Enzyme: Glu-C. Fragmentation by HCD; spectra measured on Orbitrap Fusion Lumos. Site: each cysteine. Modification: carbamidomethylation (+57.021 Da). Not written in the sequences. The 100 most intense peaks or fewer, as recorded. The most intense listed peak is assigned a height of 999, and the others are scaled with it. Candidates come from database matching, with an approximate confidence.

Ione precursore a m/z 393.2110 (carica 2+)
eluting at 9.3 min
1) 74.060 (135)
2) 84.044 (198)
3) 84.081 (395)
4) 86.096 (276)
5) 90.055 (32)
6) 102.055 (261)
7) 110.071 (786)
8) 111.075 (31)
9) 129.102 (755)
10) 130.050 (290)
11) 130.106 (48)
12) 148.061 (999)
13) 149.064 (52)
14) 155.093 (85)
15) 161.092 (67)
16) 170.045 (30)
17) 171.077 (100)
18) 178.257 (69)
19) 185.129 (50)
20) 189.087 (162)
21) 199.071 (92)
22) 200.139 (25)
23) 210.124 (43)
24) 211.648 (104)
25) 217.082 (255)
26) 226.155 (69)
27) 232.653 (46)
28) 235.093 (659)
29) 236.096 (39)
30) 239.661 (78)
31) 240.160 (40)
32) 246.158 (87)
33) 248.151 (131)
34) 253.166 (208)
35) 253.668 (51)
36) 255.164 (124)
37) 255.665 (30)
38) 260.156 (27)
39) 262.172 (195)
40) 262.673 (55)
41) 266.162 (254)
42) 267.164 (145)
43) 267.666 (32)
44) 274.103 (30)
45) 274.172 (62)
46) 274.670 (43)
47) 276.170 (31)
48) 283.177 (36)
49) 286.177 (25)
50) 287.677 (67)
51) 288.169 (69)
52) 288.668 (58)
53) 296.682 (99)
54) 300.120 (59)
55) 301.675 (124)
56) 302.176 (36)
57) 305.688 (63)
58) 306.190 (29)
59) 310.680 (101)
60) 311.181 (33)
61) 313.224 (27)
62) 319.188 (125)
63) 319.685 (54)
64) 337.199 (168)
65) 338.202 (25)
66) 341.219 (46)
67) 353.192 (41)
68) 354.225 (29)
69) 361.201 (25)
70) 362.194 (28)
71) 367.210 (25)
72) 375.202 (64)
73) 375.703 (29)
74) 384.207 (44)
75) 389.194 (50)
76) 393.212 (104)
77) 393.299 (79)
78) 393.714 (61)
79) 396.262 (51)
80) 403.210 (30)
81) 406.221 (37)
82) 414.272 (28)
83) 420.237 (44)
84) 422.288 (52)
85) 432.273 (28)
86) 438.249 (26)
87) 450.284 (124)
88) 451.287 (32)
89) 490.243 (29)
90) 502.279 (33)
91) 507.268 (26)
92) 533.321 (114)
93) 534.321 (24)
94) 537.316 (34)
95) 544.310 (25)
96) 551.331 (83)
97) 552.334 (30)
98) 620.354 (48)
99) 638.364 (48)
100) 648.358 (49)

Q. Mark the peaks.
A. {"148.061": "y1 +E", "235.093": "y2 +S", "648.358": "y6", "266.162": "b2 +HK", "337.199": "b3 +A", "450.284": "b4 +L", "551.331": "b5 +T", "276.170": "b5++", "638.364": "b6 +S", "319.685": "b6++", "130.050": "y1-H2O", "217.082": "y2-H2O", "248.151": "b2-H2O", "319.188": "b3-H2O", "432.273": "b4-H2O", "533.321": "b5-H2O", "620.354": "b6-H2O", "310.680": "b6-H2O++", "422.288": "a4", "384.207": "p-H2O++", "393.212": "p++", "161.092": "int TS-CO", "171.077": "int TS-H2O", "185.129": "int AL", "189.087": "int TS", "200.139": "int KA", "286.177": "int ALT", "313.224": "int KAL", "414.272": "int KALT", "74.060": "imm. T", "84.044": "imm. E-H2O", "84.081": "imm. K-NH3", "86.096": "imm. L/I", "102.055": "imm. E", "110.071": "imm. H", "111.075": "imm. H 13C", "149.064": "y1 13C", "236.096": "y2 13C", "311.181": "b6-H2O++ 13C", "338.202": "b3 13C", "393.714": "p++ 13C", "451.287": "b4 13C", "534.321": "b5-H2O 13C", "552.334": "b5 13C"}

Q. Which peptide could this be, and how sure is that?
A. HKALTSE, probability 0.99

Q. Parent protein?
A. Dolichyl-diphosphooligosaccharide--protein glycosyltransferase subunit 1 (RPN1, P04843), residues 523 to 529.